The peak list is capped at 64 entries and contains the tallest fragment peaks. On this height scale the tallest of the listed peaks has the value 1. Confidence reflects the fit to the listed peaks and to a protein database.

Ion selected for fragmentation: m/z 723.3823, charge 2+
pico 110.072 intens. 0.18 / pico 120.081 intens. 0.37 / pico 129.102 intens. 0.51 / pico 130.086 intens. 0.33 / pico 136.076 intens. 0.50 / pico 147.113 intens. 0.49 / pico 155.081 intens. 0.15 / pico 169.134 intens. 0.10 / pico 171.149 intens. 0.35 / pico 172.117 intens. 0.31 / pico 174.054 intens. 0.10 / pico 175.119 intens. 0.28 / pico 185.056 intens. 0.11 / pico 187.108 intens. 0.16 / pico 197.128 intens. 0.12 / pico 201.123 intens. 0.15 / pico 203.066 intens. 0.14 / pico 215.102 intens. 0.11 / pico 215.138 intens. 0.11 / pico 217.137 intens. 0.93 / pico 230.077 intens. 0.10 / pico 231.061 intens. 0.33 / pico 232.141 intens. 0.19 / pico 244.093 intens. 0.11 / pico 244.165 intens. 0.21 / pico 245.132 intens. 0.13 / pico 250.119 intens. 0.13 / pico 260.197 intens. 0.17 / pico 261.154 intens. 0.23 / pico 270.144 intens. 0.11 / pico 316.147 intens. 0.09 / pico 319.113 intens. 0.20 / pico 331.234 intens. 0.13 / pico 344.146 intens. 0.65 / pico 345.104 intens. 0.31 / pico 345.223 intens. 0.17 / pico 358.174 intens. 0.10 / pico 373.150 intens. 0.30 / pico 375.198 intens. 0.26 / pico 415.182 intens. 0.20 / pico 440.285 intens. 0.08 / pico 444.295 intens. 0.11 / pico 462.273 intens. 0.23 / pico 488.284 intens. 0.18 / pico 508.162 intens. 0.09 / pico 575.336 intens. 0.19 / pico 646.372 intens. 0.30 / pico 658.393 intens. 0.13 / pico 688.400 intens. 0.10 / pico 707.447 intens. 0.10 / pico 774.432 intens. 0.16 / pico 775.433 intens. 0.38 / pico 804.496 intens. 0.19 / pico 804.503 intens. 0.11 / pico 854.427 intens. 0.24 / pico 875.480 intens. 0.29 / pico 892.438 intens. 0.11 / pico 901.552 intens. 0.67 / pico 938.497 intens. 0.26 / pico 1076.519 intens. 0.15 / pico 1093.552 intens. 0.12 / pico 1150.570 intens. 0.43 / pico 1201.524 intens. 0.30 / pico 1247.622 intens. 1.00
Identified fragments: 175.119: y1 +R, 232.141: y2 +G, 345.223: y3 +I, 444.295: y4 +V, 575.336: y5 +M, 646.372: y6 +A, 774.432: y7 +Q, 875.480: y8 +T, 1093.552: y9 +W[Dioxidation], 1150.570: y10 +G, 1247.622: y11 +P, 1076.519: y9-NH3, 171.149: a2, 373.150: internal PGW[Dioxidation]
Call: VVPGW[Dioxidation]TQAMVIGR
How sure: fairly high
Competing matches: n/a
PTMs: dioxidation on W5 | Monoisotopic mass: 1444.7497 Da | Explained intensity: 26% | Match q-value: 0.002 | Measured neutral mass: 1444.750 Da | Order taken from the database: none

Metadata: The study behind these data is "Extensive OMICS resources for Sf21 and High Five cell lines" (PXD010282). Species listed for the study: Spodoptera frugiperda and Trichoplusia ni. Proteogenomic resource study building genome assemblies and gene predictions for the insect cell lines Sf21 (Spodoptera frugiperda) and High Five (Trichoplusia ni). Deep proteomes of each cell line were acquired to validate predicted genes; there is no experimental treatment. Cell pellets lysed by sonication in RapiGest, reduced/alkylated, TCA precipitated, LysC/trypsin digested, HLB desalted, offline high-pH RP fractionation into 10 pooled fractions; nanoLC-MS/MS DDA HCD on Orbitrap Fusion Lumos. Conditions of this sample: strain: Sf21; material: cells; extract: tryptic peptides, high pH reversed-phase prefractionated; method: MaxQuant Andromeda peak list, HCD FTMS. The enzyme used for digestion was trypsin. Fragment m/z values are singly charged equivalents where a charge could be assigned, and as recorded otherwise.